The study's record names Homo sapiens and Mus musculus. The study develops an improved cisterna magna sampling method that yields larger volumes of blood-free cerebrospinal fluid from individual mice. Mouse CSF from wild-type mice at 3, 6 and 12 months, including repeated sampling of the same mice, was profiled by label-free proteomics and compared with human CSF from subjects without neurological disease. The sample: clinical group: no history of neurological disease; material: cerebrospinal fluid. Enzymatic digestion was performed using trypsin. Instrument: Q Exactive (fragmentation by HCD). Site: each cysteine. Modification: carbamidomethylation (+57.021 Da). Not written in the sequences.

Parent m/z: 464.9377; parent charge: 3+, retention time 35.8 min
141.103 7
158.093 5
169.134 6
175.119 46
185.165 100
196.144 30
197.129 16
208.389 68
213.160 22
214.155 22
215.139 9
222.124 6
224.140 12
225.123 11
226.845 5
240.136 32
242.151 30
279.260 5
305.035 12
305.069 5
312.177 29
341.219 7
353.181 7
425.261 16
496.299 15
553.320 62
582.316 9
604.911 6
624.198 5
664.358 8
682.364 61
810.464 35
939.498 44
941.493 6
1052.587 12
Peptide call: VLQIEKEGAIHR
Probability correct: 0.99
Molecular formula: C61H105N19O18
Calculated mass: 1391.7885 Da
Mass error: +2.0 ppm
Observed mass: 1391.791 Da
Order not fixed by the main ion series: V1-L2
Ion assignments:
- a2, 185.165
- y5, 553.320
- y6, 682.364
- y1, 175.119
- y8, 939.498
- y7, 810.464
- y4-NH3++, 240.136
- int LQ, 242.151
- y2, 312.177
- int LQ-CO, 214.155
- b2, 213.160
- y3, 425.261
- y4, 496.299
- y9, 1052.587
- y10-NH3++, 582.316
- y6-H2O, 664.358
- b3, 341.219
- y1-NH3, 158.093